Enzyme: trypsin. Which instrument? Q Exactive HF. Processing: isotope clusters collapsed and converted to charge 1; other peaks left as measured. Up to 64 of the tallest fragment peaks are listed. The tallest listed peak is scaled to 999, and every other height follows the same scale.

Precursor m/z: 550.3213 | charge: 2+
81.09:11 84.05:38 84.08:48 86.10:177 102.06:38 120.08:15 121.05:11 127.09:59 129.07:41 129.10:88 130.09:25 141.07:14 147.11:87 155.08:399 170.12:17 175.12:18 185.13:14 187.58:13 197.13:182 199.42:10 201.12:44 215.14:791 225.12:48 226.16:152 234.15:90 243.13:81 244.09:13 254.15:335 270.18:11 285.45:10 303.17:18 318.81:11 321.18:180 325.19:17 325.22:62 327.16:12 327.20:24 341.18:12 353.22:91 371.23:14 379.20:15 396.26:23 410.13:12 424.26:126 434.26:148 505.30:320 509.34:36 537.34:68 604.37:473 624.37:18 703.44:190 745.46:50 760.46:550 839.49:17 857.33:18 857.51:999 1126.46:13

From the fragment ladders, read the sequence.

For the precursor at m/z 550.3213 in charge state 2+, the neutral mass is 1098.628 Da.

y series, read from the C-terminus, starting from water plus a proton (19.018):
y1 147.11: +128.09 = K
y2 234.15: +87.04 = S
y3 321.18: +87.03 = S
y4 434.26: +113.08 = L/I
y5 505.30: +71.04 = A
y6 604.37: +99.07 = V
y7 703.44: +99.07 = V
y8 760.46: +57.02 = G
y9 857.51: +97.05 = P
Beyond the last y ion, up to the whole peptide (MH+): 242.13 = a gap that may be E + L/I, or K + N (this step gives no order)

Together the steps give (242.13 Da)PGVVALSSK, with each open stretch written as its mass. Leu and Ile weigh the same, so both are written L.

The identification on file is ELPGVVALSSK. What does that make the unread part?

242.13 Da is EL, whose residues add up to 242.127.
The whole peptide comes to 1098.628 Da, against 1098.628 measured.

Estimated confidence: 99%
Marked peaks: 857.51 [y9], 215.14 [a2], 760.46 [y8], 604.37 [y6], 155.08 [PG internal], 254.15 [PGV internal], 505.30 [y5], 703.44 [y7], 321.18 [y3], 86.10 [imm L/I], 434.26 [y4], 424.26 [PGVVA internal], 353.22 [PGVV internal], 234.15 [y2], 129.10 [y1-H2O], 147.11 [y1], 243.13 [b2], 537.34 [PGVVAL internal], 127.09 [PG-CO internal], 225.12 [b2-H2O], 84.08 [imm K-NH3], 201.12 [LS internal], 102.06 [a1], 84.05 [imm E-H2O], 130.09 [y1-NH3], 327.20 [GVVA internal], 303.17 [y3-H2O], 379.20 [b4-H2O], 185.13 [AL internal], 371.23 [VALS internal], 270.18 [VVA internal]